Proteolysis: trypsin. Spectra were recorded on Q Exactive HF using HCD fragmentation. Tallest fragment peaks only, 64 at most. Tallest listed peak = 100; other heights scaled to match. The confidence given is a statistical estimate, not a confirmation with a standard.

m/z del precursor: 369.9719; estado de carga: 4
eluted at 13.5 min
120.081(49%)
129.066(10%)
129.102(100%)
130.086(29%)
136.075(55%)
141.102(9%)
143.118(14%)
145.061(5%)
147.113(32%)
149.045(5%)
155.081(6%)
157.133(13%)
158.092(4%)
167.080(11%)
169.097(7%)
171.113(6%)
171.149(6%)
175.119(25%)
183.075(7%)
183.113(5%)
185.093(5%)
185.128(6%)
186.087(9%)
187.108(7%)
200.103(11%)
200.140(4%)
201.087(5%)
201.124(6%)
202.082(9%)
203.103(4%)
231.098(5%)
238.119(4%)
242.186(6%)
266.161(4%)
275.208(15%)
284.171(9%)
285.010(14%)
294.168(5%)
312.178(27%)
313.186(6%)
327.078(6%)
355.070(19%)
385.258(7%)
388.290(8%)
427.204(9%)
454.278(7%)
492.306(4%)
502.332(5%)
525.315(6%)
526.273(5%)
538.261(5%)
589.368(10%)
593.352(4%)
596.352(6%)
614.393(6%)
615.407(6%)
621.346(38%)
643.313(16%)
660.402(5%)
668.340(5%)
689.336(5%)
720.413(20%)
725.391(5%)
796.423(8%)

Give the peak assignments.
129.102: y1-H2O, 621.346: b5, 147.113: y1, 130.086: y1-NH3, 720.413: b6, 275.208: y2, 589.368: y5, 388.290: y3, 660.402: y6, 294.168: b2, 502.332: y4, 492.306: b4, 593.352: a5

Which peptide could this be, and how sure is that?
HRVVEVPASNLKK
ID confidence: 0.99